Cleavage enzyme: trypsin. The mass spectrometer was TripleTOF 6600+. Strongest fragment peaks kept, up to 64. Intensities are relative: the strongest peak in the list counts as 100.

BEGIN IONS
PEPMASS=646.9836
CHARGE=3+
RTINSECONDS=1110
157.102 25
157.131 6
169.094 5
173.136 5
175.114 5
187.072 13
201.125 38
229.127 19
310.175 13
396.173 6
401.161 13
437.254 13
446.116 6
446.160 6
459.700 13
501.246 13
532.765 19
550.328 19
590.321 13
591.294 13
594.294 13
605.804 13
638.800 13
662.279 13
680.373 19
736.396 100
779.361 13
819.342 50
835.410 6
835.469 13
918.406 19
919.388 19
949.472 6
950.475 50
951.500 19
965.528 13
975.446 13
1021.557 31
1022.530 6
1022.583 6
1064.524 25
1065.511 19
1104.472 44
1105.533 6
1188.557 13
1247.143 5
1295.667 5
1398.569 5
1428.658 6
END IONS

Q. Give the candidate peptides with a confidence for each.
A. DRTQTC[Carbamidomethyl]GVGEVGEIYVR
ID confidence: 99%

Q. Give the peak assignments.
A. y3 (437.254), b8^2 (459.700), b4 (501.246), y4 (550.328), y6 (736.396), b7 (819.342), y7 (835.469), b8 (918.406), b9 (975.446), b10 (1104.472)